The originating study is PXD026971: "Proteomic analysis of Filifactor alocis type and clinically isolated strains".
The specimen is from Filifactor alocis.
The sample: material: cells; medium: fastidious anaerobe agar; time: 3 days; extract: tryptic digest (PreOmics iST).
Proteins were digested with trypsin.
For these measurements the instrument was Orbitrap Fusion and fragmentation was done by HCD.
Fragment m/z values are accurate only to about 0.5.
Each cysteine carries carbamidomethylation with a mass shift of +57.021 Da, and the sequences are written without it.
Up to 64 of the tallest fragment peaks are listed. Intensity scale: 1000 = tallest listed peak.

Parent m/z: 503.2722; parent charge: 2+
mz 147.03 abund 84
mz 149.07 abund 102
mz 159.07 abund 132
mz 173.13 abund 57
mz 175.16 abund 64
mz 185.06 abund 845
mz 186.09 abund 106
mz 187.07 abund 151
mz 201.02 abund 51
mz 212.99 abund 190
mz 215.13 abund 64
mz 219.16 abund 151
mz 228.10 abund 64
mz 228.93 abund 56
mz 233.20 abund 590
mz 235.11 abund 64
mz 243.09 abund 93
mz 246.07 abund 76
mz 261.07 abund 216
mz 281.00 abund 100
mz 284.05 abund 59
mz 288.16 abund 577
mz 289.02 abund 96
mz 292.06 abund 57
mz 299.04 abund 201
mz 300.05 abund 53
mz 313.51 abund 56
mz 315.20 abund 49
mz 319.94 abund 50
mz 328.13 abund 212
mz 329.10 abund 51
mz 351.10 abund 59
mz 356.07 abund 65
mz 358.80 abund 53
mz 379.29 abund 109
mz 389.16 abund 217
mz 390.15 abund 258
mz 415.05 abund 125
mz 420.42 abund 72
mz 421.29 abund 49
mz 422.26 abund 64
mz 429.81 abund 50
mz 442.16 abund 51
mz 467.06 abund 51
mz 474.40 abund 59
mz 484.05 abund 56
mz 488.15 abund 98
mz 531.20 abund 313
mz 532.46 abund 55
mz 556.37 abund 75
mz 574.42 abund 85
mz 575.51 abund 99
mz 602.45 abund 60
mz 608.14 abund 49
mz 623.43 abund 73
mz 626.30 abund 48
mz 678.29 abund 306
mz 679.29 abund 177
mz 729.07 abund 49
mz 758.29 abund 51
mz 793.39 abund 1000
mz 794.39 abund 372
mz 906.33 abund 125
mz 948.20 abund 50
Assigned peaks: 175.16 -> y1 +R, 288.16 -> y2 +I, 531.20 -> y5 +GAD, 678.29 -> y6 +F, 793.39 -> y7 +D, 906.33 -> y8 +I, 212.99 -> b2 +VI, 328.13 -> b3 +D, 185.06 -> a2, 679.29 -> y6 isotope, 794.39 -> y7 isotope
Best hit: VIDFGADIR - confident
Modified residues: none
Elemental formula: C45H72N12O14
Calculated mass: 1004.5291 Da
Mass error: +0.7 ppm
Matched intensity: 46%
Bonds covered: 6 of 8
Protein: N-acetyl-gamma-glutamyl-phosphate reductase (argC, D6GTX7)
Taxon: Filifactor alocis
Order not shown by the fragments: G5-D7